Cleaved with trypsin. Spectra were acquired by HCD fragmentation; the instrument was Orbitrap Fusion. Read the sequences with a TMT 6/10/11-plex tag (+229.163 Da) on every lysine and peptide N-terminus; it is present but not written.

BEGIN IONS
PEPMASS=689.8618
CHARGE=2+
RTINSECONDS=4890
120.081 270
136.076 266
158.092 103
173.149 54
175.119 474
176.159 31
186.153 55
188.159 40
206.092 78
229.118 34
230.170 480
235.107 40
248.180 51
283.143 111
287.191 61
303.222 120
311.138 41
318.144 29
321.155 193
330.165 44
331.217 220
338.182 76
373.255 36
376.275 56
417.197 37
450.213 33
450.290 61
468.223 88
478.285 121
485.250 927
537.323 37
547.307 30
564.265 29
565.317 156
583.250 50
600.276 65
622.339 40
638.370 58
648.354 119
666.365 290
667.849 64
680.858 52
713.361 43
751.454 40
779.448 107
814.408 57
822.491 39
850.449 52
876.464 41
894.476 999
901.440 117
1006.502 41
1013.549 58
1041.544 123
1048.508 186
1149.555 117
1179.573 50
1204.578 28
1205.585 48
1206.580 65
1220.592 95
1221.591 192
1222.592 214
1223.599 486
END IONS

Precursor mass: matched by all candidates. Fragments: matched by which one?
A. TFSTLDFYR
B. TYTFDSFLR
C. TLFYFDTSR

Answer: A
Per candidate, the matched b and y ions number 15 for A, 3 for B and 4 for C.

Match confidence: 99%
Interpreted peaks:
  894.476 b6
  485.250 y3
  230.170 whole tag
  175.119 y1
  666.365 b4
  120.081 imm(F)
  136.076 imm(Y)
  331.217 b1
  321.155 y2-17
  1048.508 y8
  565.317 b3
  1041.544 b7
  478.285 b2
  303.222 a1
  648.354 b4-18
  901.440 y7
  283.143 internal FY-28
  779.448 b5
  158.092 y1-17
  468.223 y3-17
  338.182 y2
  600.276 y4
  450.290 a2
  638.370 a4
  1013.549 a7
  814.408 y6
  680.858 parent-18^2
  583.250 y4-17
  330.165 internal TLD
  713.361 y5
  311.138 internal FY
  876.464 b6-18
  751.454 a5
  235.107 internal FS
  537.323 a3
  417.197 internal STLD
  229.118 internal LD
  547.307 b3-18